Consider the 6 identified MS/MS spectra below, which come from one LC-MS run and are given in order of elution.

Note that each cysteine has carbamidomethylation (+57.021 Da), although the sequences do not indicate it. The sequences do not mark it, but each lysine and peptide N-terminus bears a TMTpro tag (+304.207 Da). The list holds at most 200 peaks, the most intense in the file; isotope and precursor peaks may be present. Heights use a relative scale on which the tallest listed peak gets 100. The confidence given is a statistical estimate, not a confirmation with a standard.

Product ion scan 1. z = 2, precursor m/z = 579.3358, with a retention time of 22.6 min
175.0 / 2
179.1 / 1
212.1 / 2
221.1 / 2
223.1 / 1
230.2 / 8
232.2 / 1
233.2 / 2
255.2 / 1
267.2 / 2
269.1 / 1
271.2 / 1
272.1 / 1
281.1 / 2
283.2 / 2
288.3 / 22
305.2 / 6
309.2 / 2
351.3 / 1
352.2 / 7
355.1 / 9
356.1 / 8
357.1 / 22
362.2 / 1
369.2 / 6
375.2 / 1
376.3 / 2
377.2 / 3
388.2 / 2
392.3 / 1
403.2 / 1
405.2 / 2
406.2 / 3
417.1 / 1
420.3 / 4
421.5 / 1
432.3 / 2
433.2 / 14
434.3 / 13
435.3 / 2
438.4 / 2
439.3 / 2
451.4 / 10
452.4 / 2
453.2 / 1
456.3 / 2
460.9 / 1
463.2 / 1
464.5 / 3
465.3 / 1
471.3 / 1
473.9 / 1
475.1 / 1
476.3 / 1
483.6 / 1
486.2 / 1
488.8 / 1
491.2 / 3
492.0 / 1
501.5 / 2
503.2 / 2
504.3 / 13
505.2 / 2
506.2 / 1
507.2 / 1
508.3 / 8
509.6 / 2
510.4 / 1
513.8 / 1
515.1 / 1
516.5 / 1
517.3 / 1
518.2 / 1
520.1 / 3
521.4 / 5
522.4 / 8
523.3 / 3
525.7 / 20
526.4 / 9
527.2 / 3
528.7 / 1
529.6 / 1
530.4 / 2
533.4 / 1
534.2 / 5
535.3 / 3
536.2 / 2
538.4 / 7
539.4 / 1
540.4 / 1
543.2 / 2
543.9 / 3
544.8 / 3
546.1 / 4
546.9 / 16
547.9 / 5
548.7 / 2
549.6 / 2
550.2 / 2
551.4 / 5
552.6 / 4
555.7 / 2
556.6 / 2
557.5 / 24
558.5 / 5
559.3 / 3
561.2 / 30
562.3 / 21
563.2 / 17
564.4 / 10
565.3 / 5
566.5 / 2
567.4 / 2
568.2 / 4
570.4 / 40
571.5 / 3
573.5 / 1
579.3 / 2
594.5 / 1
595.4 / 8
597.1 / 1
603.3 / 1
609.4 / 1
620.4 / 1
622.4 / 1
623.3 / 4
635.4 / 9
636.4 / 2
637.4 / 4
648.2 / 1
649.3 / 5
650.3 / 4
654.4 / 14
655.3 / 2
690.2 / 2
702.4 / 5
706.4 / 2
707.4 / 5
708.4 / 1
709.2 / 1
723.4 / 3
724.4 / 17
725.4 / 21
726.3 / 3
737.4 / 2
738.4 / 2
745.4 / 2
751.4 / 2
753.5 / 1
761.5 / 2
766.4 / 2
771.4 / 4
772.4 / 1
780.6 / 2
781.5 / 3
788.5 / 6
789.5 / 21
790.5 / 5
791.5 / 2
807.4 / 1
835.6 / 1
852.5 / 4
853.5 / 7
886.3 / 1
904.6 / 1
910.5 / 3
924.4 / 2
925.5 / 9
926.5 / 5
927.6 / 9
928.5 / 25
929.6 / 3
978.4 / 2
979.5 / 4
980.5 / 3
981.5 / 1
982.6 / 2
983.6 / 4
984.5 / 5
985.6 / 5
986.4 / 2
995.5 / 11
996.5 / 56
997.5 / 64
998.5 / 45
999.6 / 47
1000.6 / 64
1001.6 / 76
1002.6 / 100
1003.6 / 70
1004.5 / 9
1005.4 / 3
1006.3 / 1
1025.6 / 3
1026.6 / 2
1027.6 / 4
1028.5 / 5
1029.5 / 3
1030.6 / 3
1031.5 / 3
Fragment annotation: y3 = 369.2 | y5 = 557.5 | y6 = 654.4 | y7 = 725.4 | b1 = 433.2 | b2 = 504.3 | b4 = 702.4 | b5 = 789.5 | b7 = 983.6 | y3-17 = 352.2 | y6-17 = 637.4 | y7-18 = 707.4 | b5-18 = 771.4 | precursor-18^2 = 570.4 | b2+i = 505.2 | y5+i = 558.5 | y6+i = 655.3 | y7+i = 726.3 | b5+i = 790.5
Putative IDs:
- QAPTSPPR, 90%
Mods: only the fixed ones; Taxon: Homo sapiens; Neutral mass: 1156.657 Da

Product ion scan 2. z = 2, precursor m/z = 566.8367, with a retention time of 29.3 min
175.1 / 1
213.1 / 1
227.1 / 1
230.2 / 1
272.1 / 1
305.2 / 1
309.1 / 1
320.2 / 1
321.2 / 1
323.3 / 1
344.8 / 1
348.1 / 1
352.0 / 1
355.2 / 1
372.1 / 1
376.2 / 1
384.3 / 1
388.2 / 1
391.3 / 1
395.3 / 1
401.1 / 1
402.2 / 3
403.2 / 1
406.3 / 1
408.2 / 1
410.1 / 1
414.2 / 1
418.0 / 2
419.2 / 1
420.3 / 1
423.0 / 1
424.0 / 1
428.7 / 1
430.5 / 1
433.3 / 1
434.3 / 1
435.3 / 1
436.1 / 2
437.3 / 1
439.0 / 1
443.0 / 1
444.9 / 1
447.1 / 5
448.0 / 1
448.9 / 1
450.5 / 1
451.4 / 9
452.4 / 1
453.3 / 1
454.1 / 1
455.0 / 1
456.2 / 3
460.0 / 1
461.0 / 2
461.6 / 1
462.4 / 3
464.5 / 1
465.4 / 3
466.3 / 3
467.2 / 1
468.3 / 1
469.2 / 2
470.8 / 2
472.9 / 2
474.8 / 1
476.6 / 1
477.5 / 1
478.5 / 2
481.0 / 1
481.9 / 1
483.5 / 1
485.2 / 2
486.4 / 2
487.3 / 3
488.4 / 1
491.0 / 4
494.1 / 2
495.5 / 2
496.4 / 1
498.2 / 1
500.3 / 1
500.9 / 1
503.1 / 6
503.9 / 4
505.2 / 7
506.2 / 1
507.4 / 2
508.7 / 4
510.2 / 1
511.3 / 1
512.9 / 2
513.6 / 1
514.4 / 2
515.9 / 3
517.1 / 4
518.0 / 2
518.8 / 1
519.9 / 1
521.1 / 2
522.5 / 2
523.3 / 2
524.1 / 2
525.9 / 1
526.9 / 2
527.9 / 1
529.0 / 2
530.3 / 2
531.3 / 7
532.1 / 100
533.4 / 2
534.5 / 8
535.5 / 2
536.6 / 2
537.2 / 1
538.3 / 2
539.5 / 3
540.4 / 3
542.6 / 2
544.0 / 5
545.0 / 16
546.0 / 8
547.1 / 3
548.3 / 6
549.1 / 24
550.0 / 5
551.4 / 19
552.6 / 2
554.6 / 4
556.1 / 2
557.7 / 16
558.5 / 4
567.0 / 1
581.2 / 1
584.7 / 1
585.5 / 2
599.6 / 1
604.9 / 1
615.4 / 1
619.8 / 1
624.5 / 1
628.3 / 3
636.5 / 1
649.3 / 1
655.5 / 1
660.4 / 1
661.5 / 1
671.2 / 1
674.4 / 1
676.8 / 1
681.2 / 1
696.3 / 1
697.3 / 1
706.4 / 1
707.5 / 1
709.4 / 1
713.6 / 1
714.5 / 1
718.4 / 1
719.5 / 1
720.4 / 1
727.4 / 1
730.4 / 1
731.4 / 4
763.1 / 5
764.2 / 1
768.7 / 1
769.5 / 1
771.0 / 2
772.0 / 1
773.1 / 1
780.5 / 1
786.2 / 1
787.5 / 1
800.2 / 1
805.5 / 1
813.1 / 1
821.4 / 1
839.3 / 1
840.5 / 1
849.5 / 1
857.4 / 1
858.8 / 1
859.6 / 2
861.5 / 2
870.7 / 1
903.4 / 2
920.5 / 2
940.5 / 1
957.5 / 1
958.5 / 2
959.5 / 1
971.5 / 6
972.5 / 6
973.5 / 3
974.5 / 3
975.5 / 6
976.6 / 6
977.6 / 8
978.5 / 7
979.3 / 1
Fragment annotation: y3 = 402.2 | y4 = 531.3 | y5 = 628.3 | b2 = 505.2 | b4 = 731.4 | b2-18 = 487.3 | precursor-18^2 = 557.7 | b2-18+i = 488.4 | b2+i = 506.2
Putative IDs:
- TVPEQVR, 90%
Mods: only the fixed ones; Taxon: Homo sapiens; Neutral mass: 1131.659 Da

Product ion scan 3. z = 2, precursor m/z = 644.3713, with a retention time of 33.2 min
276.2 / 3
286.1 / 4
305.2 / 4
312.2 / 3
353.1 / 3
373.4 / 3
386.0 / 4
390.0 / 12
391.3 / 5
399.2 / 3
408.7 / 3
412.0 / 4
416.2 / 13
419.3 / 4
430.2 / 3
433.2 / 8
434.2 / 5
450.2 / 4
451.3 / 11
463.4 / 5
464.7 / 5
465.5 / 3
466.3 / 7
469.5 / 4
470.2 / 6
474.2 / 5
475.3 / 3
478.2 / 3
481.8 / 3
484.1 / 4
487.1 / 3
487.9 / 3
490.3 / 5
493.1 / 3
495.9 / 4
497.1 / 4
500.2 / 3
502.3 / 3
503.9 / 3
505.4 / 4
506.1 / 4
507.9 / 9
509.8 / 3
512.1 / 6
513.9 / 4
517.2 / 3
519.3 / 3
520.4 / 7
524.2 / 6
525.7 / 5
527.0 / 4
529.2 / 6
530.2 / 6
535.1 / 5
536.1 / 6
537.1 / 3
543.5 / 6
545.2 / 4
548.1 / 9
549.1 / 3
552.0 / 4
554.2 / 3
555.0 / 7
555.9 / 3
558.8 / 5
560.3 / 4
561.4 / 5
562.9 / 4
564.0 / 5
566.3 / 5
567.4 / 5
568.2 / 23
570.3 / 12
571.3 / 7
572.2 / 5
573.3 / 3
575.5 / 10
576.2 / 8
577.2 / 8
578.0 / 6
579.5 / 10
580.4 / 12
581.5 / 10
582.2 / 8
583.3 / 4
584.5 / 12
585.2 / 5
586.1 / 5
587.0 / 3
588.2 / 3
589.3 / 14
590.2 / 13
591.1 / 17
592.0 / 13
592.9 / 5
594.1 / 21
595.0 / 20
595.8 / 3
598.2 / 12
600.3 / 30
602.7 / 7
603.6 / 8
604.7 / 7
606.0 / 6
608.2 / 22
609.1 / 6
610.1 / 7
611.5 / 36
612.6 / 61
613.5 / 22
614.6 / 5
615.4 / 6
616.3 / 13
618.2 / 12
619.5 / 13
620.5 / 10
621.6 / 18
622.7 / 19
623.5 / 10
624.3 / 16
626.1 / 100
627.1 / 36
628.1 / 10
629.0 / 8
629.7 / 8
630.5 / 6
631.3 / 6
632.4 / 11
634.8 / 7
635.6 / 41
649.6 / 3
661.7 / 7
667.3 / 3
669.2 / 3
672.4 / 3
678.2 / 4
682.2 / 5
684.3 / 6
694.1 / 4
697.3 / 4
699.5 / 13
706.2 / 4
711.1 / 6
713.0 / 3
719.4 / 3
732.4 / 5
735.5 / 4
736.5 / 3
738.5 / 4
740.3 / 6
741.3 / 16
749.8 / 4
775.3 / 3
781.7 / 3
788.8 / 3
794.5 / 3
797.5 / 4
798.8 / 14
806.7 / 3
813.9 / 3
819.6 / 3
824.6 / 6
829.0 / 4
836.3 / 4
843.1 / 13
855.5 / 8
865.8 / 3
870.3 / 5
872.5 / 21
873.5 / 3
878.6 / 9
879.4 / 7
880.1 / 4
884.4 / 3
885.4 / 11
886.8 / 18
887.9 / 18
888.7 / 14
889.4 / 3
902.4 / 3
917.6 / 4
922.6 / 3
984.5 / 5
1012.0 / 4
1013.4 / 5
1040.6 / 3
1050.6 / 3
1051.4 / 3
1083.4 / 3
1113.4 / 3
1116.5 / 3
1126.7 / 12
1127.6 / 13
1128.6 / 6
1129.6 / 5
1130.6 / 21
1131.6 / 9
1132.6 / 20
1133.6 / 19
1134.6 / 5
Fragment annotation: y3 = 416.2 | y6 = 699.5 | y8 = 855.5 | b1 = 433.2 | b2 = 490.3 | b3 = 589.3 | b6 = 872.5 | precursor-18^2 = 635.6 | b6+i = 873.5
Putative IDs:
- QGVPADQLR, 90%
Mods: only the fixed ones; Taxon: Homo sapiens; Neutral mass: 1286.728 Da

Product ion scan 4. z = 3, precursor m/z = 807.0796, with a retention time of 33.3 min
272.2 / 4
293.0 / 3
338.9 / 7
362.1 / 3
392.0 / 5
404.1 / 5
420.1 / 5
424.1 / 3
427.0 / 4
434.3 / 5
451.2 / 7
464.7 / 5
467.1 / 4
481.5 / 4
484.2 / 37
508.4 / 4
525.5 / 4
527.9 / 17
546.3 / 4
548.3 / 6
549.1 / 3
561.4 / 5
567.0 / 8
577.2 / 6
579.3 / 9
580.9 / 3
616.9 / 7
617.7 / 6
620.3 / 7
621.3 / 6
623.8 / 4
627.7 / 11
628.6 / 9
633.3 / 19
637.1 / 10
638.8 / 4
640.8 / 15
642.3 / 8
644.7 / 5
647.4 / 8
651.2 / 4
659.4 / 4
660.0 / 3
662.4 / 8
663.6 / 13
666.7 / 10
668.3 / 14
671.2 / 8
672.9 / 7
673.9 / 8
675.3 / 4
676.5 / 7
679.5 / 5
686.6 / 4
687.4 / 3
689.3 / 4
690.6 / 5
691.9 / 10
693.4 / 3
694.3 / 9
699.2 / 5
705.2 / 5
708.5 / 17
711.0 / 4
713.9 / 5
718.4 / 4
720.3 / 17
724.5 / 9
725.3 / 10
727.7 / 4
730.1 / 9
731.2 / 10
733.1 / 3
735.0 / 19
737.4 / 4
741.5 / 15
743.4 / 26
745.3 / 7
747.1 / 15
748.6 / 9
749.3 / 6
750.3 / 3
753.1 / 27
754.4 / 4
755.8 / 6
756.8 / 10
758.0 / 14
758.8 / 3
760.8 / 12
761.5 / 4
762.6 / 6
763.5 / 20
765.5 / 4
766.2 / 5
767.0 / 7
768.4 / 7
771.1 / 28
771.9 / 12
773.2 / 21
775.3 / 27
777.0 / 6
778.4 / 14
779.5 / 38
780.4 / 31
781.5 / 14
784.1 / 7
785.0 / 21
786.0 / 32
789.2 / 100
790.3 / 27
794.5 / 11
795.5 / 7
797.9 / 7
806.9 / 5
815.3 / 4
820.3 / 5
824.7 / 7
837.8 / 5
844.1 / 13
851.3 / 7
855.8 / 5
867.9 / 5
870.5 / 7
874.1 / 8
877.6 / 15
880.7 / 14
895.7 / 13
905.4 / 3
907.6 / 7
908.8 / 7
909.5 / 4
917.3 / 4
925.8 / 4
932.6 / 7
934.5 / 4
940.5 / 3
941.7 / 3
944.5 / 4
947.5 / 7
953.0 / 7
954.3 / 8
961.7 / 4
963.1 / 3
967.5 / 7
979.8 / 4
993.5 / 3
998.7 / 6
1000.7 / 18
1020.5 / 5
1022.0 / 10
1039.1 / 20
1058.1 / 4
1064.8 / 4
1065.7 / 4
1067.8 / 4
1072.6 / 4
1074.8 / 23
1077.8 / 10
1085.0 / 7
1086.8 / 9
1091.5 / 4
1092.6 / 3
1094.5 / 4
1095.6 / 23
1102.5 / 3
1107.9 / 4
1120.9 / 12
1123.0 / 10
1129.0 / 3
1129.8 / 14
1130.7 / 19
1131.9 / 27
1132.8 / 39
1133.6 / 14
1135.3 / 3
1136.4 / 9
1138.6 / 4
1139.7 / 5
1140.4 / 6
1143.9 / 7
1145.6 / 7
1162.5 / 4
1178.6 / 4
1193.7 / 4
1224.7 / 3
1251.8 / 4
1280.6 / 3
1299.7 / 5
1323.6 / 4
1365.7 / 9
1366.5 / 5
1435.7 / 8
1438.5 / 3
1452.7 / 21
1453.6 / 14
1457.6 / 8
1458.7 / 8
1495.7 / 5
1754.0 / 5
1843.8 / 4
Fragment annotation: y2 = 272.2 | y8 = 909.5 | y12 = 1365.7 | y13 = 1452.7 | y15^2 = 1000.7 | b3^2 = 484.2 | b4^2 = 527.9 | b6^2 = 640.8 | b10 = 1754.0 | b10^2 = 877.6 | b14^2 = 1074.8 | b15^2 = 1123.0 | b8-18^2 = 747.1 | y12+i = 1366.5 | y13+i = 1453.6
Putative IDs:
- DKDSPETEENPAPEPR, 98%
Mods: only the fixed ones; Taxon: Homo sapiens; Neutral mass: 2418.217 Da

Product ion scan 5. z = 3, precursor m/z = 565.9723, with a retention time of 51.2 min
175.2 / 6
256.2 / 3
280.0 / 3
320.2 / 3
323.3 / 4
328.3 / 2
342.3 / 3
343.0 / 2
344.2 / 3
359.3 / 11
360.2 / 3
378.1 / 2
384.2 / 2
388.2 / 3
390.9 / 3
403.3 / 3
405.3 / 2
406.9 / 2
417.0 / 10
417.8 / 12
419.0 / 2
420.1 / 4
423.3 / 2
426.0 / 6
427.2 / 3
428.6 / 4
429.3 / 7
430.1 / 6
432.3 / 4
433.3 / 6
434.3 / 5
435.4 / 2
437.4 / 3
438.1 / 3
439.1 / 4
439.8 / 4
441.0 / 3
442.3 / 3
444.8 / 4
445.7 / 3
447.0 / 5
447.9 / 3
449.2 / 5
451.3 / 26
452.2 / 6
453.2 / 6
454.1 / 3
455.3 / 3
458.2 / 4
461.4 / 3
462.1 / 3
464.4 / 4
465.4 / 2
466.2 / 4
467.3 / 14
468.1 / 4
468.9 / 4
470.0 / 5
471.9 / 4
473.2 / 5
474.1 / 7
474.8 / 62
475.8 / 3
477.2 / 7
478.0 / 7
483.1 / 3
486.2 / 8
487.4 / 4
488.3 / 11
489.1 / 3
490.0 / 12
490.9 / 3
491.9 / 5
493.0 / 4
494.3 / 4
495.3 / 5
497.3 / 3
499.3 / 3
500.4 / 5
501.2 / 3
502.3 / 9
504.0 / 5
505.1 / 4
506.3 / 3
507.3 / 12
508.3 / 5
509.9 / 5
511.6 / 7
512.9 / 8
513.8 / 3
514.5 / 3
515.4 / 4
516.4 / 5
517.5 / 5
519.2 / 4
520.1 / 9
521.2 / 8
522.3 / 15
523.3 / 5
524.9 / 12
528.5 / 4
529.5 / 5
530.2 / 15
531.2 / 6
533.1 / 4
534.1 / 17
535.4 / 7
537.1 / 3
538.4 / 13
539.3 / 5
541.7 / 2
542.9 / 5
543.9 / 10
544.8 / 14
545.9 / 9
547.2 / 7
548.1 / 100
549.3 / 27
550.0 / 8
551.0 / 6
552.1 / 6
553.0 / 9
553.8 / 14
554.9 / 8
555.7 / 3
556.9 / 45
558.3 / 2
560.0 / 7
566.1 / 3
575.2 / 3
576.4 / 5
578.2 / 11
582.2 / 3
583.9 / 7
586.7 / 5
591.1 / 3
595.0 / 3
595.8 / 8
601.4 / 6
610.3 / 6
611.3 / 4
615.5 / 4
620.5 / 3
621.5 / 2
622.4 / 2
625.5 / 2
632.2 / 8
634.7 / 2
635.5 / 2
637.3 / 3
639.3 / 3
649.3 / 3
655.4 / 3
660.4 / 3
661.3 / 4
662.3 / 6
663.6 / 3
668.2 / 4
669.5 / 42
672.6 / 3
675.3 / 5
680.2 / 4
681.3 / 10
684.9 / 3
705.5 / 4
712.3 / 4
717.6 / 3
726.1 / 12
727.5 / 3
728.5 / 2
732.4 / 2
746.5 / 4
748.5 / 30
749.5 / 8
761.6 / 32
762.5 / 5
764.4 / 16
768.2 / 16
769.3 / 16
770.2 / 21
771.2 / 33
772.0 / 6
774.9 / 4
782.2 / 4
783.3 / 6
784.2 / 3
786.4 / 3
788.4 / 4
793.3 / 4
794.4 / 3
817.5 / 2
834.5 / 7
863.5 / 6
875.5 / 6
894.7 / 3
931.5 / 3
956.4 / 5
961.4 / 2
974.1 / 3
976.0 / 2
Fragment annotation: y3 = 359.3 | y4 = 488.3 | y6 = 748.5 | y7 = 863.5 | y9^2 = 553.8 | b5^2 = 474.8 | b6^2 = 548.1 | b8^2 = 669.5 | b9^2 = 726.1 | b10^2 = 761.6 | y9-18^2 = 544.8 | y3+i = 360.2 | y6+i = 749.5
Putative IDs:
- ERNEDFIEIAR, 99%
Mods: only the fixed ones; Taxon: Homo sapiens; Neutral mass: 1694.895 Da

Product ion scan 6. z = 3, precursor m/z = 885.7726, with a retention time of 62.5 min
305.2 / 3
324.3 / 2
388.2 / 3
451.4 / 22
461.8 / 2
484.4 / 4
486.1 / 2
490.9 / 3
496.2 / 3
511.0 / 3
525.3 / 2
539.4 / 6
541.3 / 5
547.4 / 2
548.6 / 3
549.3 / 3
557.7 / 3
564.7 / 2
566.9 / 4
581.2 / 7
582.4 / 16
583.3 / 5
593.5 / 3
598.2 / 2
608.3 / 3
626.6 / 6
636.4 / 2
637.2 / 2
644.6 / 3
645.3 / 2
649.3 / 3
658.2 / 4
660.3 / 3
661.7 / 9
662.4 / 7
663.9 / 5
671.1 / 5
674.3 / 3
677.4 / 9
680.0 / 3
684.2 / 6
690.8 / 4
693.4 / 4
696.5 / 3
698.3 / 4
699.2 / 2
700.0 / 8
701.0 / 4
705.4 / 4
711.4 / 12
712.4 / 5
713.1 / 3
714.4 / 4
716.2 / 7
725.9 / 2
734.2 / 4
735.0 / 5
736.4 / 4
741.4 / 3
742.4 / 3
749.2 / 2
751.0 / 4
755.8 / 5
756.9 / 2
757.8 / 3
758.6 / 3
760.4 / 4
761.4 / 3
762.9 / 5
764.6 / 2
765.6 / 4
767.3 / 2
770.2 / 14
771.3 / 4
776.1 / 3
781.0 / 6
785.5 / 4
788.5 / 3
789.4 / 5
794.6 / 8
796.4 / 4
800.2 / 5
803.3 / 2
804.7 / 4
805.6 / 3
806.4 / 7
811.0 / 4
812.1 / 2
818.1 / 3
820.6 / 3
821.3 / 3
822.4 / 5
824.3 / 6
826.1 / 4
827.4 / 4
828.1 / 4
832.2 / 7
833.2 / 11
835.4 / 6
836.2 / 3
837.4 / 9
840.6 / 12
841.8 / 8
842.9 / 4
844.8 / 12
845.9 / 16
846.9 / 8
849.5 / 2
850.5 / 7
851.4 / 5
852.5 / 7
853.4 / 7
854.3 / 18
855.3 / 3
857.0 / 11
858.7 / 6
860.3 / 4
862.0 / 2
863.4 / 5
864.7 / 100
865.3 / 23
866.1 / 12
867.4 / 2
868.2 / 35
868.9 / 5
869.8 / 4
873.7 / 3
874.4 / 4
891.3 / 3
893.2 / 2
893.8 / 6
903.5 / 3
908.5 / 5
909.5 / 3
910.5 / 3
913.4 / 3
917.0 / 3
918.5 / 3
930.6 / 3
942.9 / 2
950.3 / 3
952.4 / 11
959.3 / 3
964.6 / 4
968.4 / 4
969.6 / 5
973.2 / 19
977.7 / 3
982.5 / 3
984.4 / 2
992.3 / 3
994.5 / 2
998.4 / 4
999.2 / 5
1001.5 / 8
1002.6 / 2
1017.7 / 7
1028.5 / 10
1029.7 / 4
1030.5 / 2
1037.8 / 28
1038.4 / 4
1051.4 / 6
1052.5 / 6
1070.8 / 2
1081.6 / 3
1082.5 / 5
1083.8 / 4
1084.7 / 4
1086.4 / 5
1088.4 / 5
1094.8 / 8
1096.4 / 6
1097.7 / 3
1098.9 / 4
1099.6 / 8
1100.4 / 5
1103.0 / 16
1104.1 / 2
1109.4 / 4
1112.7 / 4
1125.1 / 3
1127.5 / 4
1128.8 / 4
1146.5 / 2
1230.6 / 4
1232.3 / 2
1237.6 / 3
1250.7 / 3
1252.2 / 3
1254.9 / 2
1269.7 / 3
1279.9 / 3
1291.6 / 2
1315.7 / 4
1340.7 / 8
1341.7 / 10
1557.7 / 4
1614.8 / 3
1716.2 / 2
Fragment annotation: y1 = 451.4 | y2 = 582.4 | y3 = 711.4 | y4 = 840.6 | y6 = 1099.6 | y8 = 1315.7 | b4 = 677.4 | b7 = 952.4 | b10 = 1269.7 | b11 = 1340.7 | b14^2 = 844.8 | b16^2 = 973.2 | b18^2 = 1103.0 | b13-18^2 = 770.2 | b17-18^2 = 1028.5 | b17^2 or y16-18^2 = 1037.8 | y2+i = 583.3 | y3+i = 712.4 | y4+i = 841.8 | y6+i = 1100.4
Putative IDs:
- SATLSSTESTASEMQEEMK, 99%
Mods: only the fixed ones; Taxon: Homo sapiens; Neutral mass: 2654.296 Da

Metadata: This sample is of Homo sapiens origin. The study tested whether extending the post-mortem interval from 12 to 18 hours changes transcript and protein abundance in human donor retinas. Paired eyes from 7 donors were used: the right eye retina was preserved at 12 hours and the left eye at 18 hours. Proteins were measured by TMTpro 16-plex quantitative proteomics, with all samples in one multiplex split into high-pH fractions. Sample details: material: retina (macular punch inferior to fovea); mixed in multiplex: post-mortem interval 12 h and 18 h, 7 donors; fraction: high pH fraction 17% acetonitrile. Proteolysis was carried out with trypsin. Fragmentation was carried out by CID, with Orbitrap Eclipse as the instrument. The fragment scans are low resolution (about ±0.5 m/z).